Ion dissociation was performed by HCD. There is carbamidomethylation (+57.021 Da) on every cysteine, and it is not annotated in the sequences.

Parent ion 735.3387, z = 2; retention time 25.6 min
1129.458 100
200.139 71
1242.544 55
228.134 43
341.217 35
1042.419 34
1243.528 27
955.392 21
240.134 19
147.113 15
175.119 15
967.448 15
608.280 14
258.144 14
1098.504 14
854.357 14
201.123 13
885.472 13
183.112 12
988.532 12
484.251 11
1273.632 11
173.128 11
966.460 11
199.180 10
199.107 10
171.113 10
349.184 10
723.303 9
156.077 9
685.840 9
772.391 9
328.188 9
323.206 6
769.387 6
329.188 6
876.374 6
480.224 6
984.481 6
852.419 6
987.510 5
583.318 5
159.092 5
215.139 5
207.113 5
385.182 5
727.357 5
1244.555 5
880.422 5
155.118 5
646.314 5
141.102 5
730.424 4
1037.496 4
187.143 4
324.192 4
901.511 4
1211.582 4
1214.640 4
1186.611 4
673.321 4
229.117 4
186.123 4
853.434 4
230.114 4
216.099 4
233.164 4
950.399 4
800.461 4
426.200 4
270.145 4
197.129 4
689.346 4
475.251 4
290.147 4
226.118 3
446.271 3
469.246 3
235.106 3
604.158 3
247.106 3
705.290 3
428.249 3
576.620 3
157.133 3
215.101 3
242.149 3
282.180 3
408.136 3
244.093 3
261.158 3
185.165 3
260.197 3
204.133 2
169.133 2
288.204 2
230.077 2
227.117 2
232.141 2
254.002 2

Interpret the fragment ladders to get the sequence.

For the precursor at m/z 735.3387 in charge state 2+, the neutral mass is 1468.663 Da.

Here is the y series, read from the C-terminus and starting from water plus a proton (19.018):
y1 175.119: +156.101 = R
y3 349.184: +174.065 = a mass that would fit S + S
y4 480.224: +131.040 = M
y5 608.280: +128.056 = Q
y6 723.303: +115.023 = D
y7 854.357: +131.054 = M
y8 955.392: +101.035 = T
y9 1042.419: +87.027 = S
y10 1129.458: +87.039 = S
y11 1242.544: +113.086 = L/I
Between the last y ion and the whole peptide (MH+): 227.13 = a gap that could be A + R, or L/I + N, or Q + V

b fragments, read from the N-terminus, starting with one proton (1.007):
b2 228.134: +227.127 = a gap that could be A + R, or L/I + N, or Q + V
b3 341.217: +113.083 = L/I
b4 428.249: +87.032 = S

Sequence with mass gaps: {227.127}LSSTMDQM{174.065}R. Each L may be isoleucine.

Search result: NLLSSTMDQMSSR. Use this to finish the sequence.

227.127 Da is NL, whose residues add up to 227.127.
174.065 Da is SS, whose residues add up to 174.064.
The peptide's calculated mass is 1468.665 Da.

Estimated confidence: 99%
Fragment matches:
1129.458 → y10
200.139 → a2
1242.544 → y11
228.134 → b2
341.217 → b3
1042.419 → y9
955.392 → y8
175.119 → y1
608.280 → y5
854.357 → y7
201.123 → LS internal
183.112 → LS-H2O internal
173.128 → LS-CO internal
349.184 → y3
723.303 → y6
323.206 → b3-H2O
480.224 → y4
324.192 → b3-NH3
216.099 → DQ-CO internal
705.290 → y6-H2O
428.249 → b4
244.093 → DQ internal